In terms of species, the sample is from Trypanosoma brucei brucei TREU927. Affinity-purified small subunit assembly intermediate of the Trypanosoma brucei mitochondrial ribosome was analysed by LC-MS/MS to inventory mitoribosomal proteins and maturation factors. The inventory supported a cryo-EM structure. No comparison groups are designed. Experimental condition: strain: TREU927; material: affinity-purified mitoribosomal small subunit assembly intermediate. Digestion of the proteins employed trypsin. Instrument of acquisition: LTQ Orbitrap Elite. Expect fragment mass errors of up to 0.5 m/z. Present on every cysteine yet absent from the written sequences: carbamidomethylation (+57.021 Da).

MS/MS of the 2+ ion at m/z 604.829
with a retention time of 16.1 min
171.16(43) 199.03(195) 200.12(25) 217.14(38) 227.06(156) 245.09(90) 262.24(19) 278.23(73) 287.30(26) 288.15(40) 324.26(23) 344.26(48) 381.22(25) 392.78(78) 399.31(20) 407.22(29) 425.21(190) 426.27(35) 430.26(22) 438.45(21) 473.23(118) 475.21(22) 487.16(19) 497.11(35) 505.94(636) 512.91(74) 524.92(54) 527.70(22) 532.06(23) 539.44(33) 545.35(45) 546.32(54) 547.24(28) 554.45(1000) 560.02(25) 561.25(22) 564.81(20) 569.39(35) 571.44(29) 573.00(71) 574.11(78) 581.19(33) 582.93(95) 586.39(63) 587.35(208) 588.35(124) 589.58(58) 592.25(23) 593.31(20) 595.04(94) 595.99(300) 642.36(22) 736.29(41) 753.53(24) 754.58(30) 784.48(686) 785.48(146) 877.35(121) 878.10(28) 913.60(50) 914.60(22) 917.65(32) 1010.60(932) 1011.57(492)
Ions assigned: {"473.23": "y5+", "586.39": "y6+", "344.26": "y7++", "784.48": "y8+", "392.78": "y8++", "913.60": "y9+", "1010.60": "y10+", "505.94": "y10++", "554.45": "y11++", "199.03": "b2+", "425.21": "b4+", "399.31": "y4-NH3+", "569.39": "y6-NH3+", "278.23": "b3-H2O+", "407.22": "b4-H2O+", "171.16": "a2+", "595.99": "prec-H2O++", "426.27": "b4+ 13C", "785.48": "y8+ 13C", "914.60": "y9+ 13C", "1011.57": "y10+ 13C"}
Best hit: TPPEPTLGPTAK (confidence 0.99)
Modifications: none
Chemical formula: C54H89N13O18
Monoisotopic mass: 1207.6449 Da
Share of listed intensity explained: 71%